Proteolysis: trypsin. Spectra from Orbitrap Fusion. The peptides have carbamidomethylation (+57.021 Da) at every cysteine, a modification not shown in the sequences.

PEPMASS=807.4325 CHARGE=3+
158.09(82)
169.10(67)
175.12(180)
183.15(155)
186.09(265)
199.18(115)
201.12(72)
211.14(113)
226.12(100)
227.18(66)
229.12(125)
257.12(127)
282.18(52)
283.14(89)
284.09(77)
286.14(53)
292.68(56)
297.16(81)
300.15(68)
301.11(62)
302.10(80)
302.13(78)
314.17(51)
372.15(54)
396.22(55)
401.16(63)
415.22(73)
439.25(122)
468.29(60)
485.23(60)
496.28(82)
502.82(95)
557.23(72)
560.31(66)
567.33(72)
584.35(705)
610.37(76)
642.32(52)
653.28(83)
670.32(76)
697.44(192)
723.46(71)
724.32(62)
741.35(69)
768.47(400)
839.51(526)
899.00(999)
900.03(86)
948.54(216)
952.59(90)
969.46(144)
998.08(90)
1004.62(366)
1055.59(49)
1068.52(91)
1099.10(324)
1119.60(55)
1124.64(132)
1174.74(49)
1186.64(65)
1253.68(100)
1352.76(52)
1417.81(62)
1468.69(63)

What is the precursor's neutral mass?
2419.276 Da, from (m/z − 1.00728) × 3.

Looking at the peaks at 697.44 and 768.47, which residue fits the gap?
Observed 71.03, residue mass 71.04, matched to alanine (A).

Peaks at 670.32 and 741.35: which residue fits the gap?
A difference of 71.03 is observed; it matches alanine (A), residue mass 71.04.

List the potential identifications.
NAAANDIALDVVEGDIAALPQALR
ID confidence: very strong, 99%
Lower-ranked matches: none

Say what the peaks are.
a2+	158.09
y1+	175.12
LP-CO internal	183.15
b2+	186.09
DI-CO internal	201.12
LP internal	211.14
PQ internal	226.12
DI internal	229.12
b3+	257.12
ALP internal	282.18
EGD-H2O internal	284.09
VEG internal	286.14
y5++	292.68
PQA internal	297.16
DIA internal	300.15
AND internal	301.11
EGD internal	302.10
DVV internal	314.17
AAND internal	372.15
y9-NH3++	468.29
b6+	557.23
y5-NH3+	567.33
y5+	584.35
a7+	642.32
b7-NH3+	653.28
b7+	670.32
y6+	697.44
b8-NH3+	724.32
b8+	741.35
y7+	768.47
y8+	839.51
y9+	952.59
b10+	969.46
b11+	1068.52
y11+	1124.64
y12+	1253.68
y13+	1352.76
b15+	1468.69

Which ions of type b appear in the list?
b2, b3, b6, b7, b8, b10, b11 and b15.

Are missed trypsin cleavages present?
Zero.

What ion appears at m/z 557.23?
The ion at m/z 557.23 is b6+, corresponding to the first 6 residues (NAAAND), charge 1+.

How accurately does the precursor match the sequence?
The error is +2.1 ppm relative to the theoretical m/z of 807.4308.